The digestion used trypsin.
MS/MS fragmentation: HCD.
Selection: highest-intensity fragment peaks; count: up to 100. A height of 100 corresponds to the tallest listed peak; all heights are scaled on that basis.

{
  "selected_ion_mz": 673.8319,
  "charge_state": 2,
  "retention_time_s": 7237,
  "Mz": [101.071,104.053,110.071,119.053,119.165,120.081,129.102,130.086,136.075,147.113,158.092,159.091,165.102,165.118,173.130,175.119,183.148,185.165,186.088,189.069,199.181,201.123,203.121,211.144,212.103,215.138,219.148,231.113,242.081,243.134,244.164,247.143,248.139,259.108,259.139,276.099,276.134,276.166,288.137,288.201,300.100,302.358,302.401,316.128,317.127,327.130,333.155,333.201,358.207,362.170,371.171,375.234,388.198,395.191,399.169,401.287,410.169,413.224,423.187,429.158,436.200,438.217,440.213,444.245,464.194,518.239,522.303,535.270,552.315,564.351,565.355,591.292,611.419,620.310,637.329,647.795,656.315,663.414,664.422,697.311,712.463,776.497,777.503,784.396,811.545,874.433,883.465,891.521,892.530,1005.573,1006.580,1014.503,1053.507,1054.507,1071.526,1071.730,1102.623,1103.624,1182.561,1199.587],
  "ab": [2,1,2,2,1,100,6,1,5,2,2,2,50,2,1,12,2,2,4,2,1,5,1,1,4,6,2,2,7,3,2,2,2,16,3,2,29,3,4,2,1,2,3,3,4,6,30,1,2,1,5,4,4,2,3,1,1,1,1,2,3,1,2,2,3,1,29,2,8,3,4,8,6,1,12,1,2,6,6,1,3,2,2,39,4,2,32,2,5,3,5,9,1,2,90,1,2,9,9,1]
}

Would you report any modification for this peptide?
No modification to report.

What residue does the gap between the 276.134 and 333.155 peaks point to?
The interval measures 57.021 and matches glycine (G), residue mass 57.021.

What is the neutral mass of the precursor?
Take the m/z, subtract 1.00728, multiply what remains by 2, and you get 1345.649 Da.

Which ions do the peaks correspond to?
120.08  imm F
784.40  y6
883.47  y7
333.16  b3
522.30  y4
276.13  b2
259.11  b2-17
175.12  y1
637.33  y5
1014.50  y8
1182.56  y10-17
591.29  y10-18^2
201.12  internal-VT
186.09  internal-QG
317.13  internal-QGM
375.23  y3
288.14  internal-GMV
276.17  y2
436.20  a4
464.19  b4
316.13  b3-17
259.14  y2-17
219.15  internal-VF-28
101.07  imm Q
248.14  a2
158.09  y1-17
247.14  internal-VF
358.21  y3-17
189.07  internal-GM
231.11  internal-MV
203.12  internal-MV-28
362.17  internal-VFD
104.05  imm M
410.17  internal-FDF
173.13  internal-VT-28
1199.59  y10

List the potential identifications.
1. FQGMVFDFVTR, 0.99
Looks chimeric with: LEPNDIVYLIR [z=2] - b2 243.13, y2 288.20, y3 401.29, y4 564.35, y5 663.41, y6 776.50, y7 891.52, y8 1005.57, y9 1102.62